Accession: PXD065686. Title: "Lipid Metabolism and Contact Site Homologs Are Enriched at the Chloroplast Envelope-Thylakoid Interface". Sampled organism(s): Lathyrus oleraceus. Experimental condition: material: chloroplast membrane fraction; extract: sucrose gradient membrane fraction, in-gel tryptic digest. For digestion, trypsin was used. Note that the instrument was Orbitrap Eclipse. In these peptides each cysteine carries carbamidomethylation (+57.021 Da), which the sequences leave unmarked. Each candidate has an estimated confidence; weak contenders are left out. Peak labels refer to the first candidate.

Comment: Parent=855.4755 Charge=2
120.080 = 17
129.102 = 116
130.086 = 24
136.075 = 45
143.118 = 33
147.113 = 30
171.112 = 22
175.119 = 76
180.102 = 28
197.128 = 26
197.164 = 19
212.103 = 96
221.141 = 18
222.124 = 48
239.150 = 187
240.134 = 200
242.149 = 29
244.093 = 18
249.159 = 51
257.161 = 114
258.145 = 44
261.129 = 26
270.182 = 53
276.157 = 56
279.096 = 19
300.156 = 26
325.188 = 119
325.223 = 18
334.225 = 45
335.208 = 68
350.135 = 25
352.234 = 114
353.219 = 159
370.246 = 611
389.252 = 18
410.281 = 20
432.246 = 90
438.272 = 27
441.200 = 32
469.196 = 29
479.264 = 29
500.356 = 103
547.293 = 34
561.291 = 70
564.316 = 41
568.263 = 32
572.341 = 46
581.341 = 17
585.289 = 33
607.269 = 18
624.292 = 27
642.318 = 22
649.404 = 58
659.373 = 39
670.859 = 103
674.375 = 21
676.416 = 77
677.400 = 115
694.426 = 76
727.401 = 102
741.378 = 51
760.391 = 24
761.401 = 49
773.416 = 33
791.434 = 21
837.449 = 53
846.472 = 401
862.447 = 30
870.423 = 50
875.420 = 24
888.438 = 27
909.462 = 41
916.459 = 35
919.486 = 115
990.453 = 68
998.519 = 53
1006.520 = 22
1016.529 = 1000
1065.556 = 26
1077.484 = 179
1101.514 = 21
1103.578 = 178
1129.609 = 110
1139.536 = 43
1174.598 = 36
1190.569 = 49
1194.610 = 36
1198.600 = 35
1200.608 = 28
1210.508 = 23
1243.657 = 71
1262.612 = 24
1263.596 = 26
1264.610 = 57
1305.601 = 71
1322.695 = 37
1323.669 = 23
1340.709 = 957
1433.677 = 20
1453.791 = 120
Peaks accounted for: 147.113 = y1 +K; 276.157 = y2 +E; 432.246 = y4 +GV; 561.291 = y5 +E; 674.375 = y6 +I; 761.401 = y7 +S; 862.447 = y8 +T; 1016.529 = y10 +PG; 1129.609 = y11 +L; 1243.657 = y12 +N; 1340.709 = y13 +P; 670.859 = y13++; 1453.791 = y14 +L; 727.401 = y14++; 257.161 = b2 +QK; 370.246 = b3 +L; 581.341 = b5 +PN; 694.426 = b6 +L; 129.102 = y1-H2O; 130.086 = y1-NH3; 258.145 = y2-H2O; 998.519 = y10-H2O; 1322.695 = y13-H2O; 239.150 = b2-H2O; 240.134 = b2-NH3; 352.234 = b3-H2O; 353.219 = b3-NH3; 564.316 = b5-NH3; 676.416 = b6-H2O; 677.400 = b6-NH3; 773.416 = b15-H2O++; 846.472 = p-H2O++; 212.103 = internal PN; 300.156 = internal IEG; 325.188 = internal LPN; 438.272 = internal LPNL; 479.264 = internal PNLPG; 585.289 = internal PGTSIE
Possible identities:
1. QKLPNLPGTSIEGVEK (99%)
Formula: C75H128N20O25
Theoretical neutral mass: 1708.9359 Da
Organism: Pisum sativum
Precursor neutral mass: 1708.936 Da
Probably mixed in: GLAYDISDDQQDITR, 2+, precursor 855.40. Ions: 171.112 = b2; 175.119 = y1; 242.149 = b3; 389.252 = y3; 875.420 = y7; 990.453 = y8; 1077.484 = y9; 1190.569 = y10; 1305.601 = y11